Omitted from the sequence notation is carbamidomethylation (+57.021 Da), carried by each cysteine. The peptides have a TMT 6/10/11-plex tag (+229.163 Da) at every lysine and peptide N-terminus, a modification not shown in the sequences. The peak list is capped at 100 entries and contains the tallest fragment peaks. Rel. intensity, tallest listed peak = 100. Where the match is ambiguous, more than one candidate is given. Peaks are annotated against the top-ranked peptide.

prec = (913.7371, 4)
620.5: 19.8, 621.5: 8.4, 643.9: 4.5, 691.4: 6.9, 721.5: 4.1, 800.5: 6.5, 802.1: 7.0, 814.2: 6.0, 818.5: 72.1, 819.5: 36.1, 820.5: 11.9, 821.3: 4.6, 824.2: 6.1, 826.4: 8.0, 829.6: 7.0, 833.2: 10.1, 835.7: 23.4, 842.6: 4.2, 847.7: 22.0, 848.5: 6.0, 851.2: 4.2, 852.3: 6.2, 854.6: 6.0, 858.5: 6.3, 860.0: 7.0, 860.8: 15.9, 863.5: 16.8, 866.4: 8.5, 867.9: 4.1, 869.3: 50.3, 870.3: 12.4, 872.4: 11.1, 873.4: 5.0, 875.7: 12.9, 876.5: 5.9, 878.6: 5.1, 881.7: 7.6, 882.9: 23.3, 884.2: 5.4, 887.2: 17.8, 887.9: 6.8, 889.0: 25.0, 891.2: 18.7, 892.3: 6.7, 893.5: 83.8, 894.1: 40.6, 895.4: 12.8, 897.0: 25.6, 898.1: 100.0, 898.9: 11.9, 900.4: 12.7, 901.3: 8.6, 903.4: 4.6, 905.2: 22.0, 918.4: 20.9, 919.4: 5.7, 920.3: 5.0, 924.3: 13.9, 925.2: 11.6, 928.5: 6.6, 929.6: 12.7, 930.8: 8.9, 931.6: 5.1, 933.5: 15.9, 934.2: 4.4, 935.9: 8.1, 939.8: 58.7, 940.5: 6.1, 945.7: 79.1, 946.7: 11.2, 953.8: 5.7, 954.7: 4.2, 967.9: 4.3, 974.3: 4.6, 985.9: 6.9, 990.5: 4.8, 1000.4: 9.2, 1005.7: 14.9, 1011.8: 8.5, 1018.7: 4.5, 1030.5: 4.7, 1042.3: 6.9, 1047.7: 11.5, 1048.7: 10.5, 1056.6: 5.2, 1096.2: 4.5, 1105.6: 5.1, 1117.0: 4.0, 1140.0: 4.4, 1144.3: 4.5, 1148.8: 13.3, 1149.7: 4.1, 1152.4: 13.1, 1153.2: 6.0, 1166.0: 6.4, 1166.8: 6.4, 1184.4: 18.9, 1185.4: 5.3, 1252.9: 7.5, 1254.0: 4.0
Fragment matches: 620.5 is y3 | 721.5 is y4 | 818.5 is y5 | 1047.7 is y7 | 691.4 is b4 | 1184.4 is b20(2+) | 869.3 is b22(3+) | 1148.8 is y8 or b19(2+) | 621.5 is y3 iso1
Possible identities:
- TNFVQPM[Oxidation]PGEGLRPSLPTQAHTTQPTPFK - 0.98
Modifications: oxidation on M7
Molecular formula: C158[13C]8H261N41[15N]2O47S
Monoisotopic mass: 3650.9285 Da
Error: -2.5 ppm
Bonds covered: 6 of 28
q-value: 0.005
Organism: Homo sapiens
Measured neutral mass: 3650.919 Da
Residues the ladder does not order: T1-V4, Q5-A20, H21-T22, T23-Q24, P27-K29

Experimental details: The analysed material came from Homo sapiens. The protease here was trypsin. Spectra were acquired by CID fragmentation; the instrument was Orbitrap Fusion. Fragment m/z values are accurate only to about 0.5.